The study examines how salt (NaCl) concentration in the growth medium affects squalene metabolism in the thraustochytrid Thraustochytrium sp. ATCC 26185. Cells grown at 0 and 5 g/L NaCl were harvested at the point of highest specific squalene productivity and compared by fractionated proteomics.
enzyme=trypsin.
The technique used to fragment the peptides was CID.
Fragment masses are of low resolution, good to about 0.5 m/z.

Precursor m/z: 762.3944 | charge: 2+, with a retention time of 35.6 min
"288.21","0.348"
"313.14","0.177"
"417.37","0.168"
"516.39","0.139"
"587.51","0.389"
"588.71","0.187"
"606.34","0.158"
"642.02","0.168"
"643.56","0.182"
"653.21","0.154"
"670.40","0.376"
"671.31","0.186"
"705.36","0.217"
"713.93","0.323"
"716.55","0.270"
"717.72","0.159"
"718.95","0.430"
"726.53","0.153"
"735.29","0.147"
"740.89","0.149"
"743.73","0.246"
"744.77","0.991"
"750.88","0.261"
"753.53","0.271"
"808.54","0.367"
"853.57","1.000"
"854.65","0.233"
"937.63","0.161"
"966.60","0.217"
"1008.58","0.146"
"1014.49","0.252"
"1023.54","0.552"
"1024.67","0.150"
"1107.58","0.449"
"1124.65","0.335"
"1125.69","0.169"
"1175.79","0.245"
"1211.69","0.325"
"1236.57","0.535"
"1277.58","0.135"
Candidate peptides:
1) PSGASTGIHEAVELR (prob. 0.99)
PTMs: none
Monoisotopic mass: 1522.7740 Da
Mass error: +0.2 ppm
Share of listed intensity explained: 67%
Bond coverage: 13 of 14
Precursor neutral mass: 1522.774 Da
Peptide ends: one end was not made by the enzyme
Stretches of unproven order: L14-R15
Assigned peaks: y7+ 853.57, y9+ 1023.54, b13+ 1236.57, b12+ 1107.58, y5+ 587.51, y13++ 670.40, b9+ 808.54, y2+ 288.21, y10+ 1124.65, y11+ 1211.69, y14++ 713.93, parent-H2O++ 753.53, y6+ 716.55, y7+ iso1 854.65, y8+ 966.60, y5+ iso1 588.71, b4+ 313.14, y10+ iso1 1125.69, y3+ 417.37, y12++ 642.02, b10+ 937.63, y6+ iso1 717.72, y11++ 606.34, y9+ iso1 1024.67, b11+ 1008.58, y4+ 516.39